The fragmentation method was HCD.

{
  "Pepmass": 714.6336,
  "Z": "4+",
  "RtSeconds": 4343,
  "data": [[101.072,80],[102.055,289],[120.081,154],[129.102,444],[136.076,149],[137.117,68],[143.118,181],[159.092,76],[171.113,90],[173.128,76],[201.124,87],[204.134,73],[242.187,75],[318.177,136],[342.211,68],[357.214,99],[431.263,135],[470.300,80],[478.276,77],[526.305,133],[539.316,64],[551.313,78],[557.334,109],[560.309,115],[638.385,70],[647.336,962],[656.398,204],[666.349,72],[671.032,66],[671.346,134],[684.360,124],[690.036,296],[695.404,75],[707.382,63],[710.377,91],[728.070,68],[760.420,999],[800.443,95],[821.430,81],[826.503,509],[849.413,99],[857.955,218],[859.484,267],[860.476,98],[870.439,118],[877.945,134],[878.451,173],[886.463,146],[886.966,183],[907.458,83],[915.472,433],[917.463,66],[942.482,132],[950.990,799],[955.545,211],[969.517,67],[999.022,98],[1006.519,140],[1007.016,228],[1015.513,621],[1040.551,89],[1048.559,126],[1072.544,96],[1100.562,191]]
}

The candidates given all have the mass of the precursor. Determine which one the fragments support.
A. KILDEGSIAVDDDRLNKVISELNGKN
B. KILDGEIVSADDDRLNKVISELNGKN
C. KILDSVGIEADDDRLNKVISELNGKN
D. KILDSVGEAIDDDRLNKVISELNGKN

Answer: C
Matching b and y ions: 10 for A, 13 for B, 17 for C and 13 for D.

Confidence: 99%
Fragment matches: 102.06 is Imm-E; 143.12 is internal-GI-CO; 171.11 is internal-GI; 173.13 is internal-IS-CO; 201.12 is internal-IS; 242.19 is b2+; 318.18 is y3+; 342.21 is internal-NKV; 357.21 is b7++; 470.30 is b4+; 478.28 is b9++; 539.32 is b5-H2O+; 551.31 is y10++; 557.33 is b5+; 638.39 is b6-H2O+; 656.40 is b6+; 695.40 is b7-H2O+; 710.38 is p-NH3++++; 800.44 is y14++; 826.50 is b8+; 857.96 is y15++; 877.95 is b16++; 878.45 is b16++ isotope; 915.47 is y16++; 942.48 is y17-NH3++; 950.99 is y17++; 955.55 is b9+; 1015.51 is y18++; 1100.56 is y20++